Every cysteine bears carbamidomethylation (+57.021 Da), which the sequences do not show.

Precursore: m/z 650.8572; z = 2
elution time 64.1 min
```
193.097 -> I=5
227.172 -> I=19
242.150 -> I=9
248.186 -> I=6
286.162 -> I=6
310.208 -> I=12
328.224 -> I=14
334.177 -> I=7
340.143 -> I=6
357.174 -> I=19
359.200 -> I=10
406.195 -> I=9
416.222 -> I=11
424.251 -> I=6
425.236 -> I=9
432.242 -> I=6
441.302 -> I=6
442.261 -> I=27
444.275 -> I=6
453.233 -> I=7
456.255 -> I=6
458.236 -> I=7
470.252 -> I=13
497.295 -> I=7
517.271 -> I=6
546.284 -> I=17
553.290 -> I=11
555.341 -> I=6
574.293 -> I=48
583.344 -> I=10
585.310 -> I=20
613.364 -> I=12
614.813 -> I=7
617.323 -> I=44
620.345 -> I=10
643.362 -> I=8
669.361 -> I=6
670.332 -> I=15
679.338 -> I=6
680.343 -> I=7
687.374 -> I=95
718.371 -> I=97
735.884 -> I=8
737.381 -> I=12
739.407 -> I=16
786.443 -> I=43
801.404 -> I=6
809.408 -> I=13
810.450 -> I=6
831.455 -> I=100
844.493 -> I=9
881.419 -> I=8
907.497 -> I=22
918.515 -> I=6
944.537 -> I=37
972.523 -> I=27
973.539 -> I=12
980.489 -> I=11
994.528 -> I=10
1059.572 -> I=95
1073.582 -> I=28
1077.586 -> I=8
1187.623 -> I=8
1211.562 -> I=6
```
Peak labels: 831.455 is y7, 718.371 is y6, 1059.572 is y9, 617.323 is y5, 944.537 is y8, 585.310 is y10-18(2+), 357.174 is b3, 546.284 is y4, 583.344 is b5, 242.150 is b2, 1187.623 is y10, 453.233 is b4-17
Rank 1: LQDIITALEER (confident)
PTMs: none | Molecular formula: C56H97N15O20 | Precursor error: -2.8 ppm | Share of listed intensity explained: 40% | Backbone bonds with an ion: 7 of 10 | Protein's organism: Homo sapiens | Measured neutral mass: 1299.700 Da | Order not shown by the fragments: L8-R11
Probable co-eluting peptide: LLTWVIGTGSPR, 2+, precursor 650.37. Ions: 328.224 is b3, 359.200 is y3, 416.222 is y4, 517.271 is y5, 574.293 is y6, 687.374 is y7, 786.443 is y8, 972.523 is y9

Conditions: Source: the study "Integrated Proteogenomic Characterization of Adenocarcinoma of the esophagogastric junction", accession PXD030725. The material is from Homo sapiens. Recorded for this sample: material: esophagogastric junction tissue. Peptides were produced with trypsin as the protease. Spectra from autoflex.